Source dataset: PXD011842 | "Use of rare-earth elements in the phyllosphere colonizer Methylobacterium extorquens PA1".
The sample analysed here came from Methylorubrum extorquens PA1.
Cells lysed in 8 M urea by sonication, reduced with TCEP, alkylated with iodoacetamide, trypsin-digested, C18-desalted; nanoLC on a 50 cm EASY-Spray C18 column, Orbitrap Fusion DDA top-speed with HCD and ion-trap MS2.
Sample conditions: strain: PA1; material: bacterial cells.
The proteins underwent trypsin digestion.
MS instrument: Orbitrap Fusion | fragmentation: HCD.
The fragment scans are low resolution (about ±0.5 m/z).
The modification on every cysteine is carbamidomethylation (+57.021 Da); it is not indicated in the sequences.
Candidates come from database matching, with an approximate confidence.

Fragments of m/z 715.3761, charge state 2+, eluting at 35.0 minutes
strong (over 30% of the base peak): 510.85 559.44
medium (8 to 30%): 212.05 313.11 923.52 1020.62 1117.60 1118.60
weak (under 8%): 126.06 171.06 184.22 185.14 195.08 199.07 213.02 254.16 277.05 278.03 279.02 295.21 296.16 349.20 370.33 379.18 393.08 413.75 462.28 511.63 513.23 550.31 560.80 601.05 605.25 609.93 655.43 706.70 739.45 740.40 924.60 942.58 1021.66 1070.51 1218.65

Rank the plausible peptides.
- NPTPPPSPEAPVAR, probability 0.99

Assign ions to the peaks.
513.23 → y5
739.45 → y7
370.33 → y7^2
923.52 → y9
462.28 → y9^2
1020.62 → y10
510.85 → y10^2
1117.60 → y11
559.44 → y11^2
1218.65 → y12
609.93 → y12^2
212.05 → b2
313.11 → b3
601.05 → y12-H2O^2
195.08 → b2-NH3
296.16 → b3-NH3
740.40 → y7 iso1
924.60 → y9 iso1
1021.66 → y10 iso1
1118.60 → y11 iso1

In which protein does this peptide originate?
DUF4167 domain-containing protein (TK0001_5238, A0A2N9AWV8), residues 370 to 383 (shared; other genes: 1).

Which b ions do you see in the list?
b2 and b3.

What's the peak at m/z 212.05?
m/z 212.05 = b2; the first 2 residues (NP), charge 1+.